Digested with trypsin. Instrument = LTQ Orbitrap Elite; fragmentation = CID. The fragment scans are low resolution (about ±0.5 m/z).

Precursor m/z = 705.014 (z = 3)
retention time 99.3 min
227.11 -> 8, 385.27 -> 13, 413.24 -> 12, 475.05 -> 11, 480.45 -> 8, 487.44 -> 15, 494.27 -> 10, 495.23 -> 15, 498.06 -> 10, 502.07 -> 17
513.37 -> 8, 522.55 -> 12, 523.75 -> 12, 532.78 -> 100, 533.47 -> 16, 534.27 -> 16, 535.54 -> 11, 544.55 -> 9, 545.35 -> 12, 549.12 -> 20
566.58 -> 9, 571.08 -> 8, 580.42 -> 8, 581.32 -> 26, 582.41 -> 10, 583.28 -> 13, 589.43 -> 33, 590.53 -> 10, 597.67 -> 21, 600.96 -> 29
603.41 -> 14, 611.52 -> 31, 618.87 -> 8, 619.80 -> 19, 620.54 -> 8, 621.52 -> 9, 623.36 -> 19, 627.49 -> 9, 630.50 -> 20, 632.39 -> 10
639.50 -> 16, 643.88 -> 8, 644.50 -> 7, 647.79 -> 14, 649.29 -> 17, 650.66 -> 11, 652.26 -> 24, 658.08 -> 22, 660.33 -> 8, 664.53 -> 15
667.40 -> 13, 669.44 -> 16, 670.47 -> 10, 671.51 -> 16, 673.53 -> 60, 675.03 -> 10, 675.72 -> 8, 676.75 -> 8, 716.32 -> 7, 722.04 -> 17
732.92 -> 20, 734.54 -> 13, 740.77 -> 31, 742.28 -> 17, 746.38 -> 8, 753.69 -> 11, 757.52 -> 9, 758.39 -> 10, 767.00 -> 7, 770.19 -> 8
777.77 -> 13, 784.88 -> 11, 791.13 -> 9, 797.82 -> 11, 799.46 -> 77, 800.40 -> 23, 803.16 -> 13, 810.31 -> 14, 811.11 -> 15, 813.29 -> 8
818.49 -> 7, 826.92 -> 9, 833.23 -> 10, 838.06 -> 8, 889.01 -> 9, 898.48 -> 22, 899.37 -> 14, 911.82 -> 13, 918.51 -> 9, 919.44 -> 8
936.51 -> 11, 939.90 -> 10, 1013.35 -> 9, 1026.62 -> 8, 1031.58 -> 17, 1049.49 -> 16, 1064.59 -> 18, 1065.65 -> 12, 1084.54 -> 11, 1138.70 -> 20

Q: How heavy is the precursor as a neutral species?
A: 2112.020 Da, i.e. (m/z − 1.00728) × 3.

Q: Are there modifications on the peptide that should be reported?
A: No.

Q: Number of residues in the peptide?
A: It has 19 residues.

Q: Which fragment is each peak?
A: y4 494.27 | y5 581.32 | y6 652.26 | y10 1064.59 | y10^2 532.78 | y11^2 589.43 | y13^2 732.92 | y17^2 939.90 | b6 649.29 | b8 936.51 | b9 1049.49 | b14^2 767.00 | b15^2 810.31 | y11-H2O^2 580.42 | y5 isotope 582.41 | y10 isotope 1065.65

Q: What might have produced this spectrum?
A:
- SFATLEWTIPEDAASGVYR (prob. 0.99)

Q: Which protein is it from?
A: Neutral ceramidase (LOC123061533, A0A3B6EH16, Triticum aestivum), residues 769 to 787 (shared; other genes: 2).

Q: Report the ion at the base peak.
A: m/z 532.78 represents y10^2, namely the last 10 residues (PEDAASGVYR), charge 2+.